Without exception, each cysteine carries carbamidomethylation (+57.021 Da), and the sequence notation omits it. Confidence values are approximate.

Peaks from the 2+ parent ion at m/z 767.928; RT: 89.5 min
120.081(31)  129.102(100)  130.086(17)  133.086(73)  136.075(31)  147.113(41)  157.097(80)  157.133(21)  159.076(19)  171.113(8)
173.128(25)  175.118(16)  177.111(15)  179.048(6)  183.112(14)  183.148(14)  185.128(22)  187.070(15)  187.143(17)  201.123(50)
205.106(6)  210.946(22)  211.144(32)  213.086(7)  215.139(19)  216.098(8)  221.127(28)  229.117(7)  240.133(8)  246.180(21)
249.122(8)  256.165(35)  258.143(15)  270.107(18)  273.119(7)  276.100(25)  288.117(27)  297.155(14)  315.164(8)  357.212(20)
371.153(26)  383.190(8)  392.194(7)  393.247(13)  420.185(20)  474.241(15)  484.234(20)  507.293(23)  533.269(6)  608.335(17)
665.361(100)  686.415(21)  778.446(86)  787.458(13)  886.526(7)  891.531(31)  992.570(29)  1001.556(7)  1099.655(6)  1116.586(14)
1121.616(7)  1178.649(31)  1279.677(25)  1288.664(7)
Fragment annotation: y1 at 147.11 | y2 at 246.18 | y3 at 393.25 | y4 at 507.29 | y5 at 608.34 | y6 at 665.36 | y7 at 778.45 | y8 at 891.53 | y9 at 992.57 | y10 at 1121.62 | y11 at 1178.65 | y12 at 1279.68 | b2 at 157.10 | b3 at 256.17 | b4 at 357.21 | y1-NH3 at 130.09 | a2 at 129.10 | internal TG at 159.08 | internal IG at 171.11 | internal VT-CO at 173.13 | internal VT-H2O at 183.11 | internal GE at 187.07 | internal TI-CO at 187.14 | internal VT at 201.12 | internal TI at 215.14 | internal TN at 216.10 | internal VTG-H2O at 240.13 | internal VTG at 258.14 | internal TGE-H2O at 270.11 | internal GTN at 273.12 | internal TGE at 288.12 | internal GTNF at 420.19 | F immonium at 120.08
Candidates, best first:
- GVVTGETIIGTNFVK [99%]
Chemical formula: C69H115N17O22 | Calculated mass: 1533.8403 Da | Matched intensity: 66% | Observed mass: 1533.841 Da

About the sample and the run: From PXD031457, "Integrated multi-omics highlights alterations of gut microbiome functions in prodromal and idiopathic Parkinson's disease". Conditions of this sample: organism: human gut metagenome; material: feces. The protein sample was treated with trypsin for digestion. Instrument for these spectra: Q Exactive HF.